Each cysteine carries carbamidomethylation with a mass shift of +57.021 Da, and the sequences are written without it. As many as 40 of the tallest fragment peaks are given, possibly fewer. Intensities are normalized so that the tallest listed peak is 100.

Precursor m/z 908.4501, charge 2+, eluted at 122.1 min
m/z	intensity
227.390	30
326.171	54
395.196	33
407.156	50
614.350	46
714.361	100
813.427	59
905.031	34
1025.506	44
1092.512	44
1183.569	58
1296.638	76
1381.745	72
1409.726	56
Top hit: IMRPTDVPDTGLLCDL - probable, 90%
PTMs: only the fixed ones; Chemical formula: C77H130N20O26S2; Theoretical neutral mass: 1814.8907 Da; Precursor error: -2.8 ppm; Matched intensity: 68%; Source protein: Serine/threonine-protein phosphatase PP1-beta catalytic subunit (PPP1CB, P62140)
Explained peaks: y3 = 407.156 | b6 = 714.361 | b7 = 813.427 | b9 = 1025.506 | b11 = 1183.569 | b12 = 1296.638 | b13 = 1409.726 | a13 = 1381.745

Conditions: Organism(s): Homo sapiens. Recorded for this sample: material: retinal pigment epithelium, organelle-enriched fraction; clinical group: early AMD (Minnesota Grading System stage 2). Proteolytic enzyme: trypsin. Instrument = Orbitrap Fusion Lumos.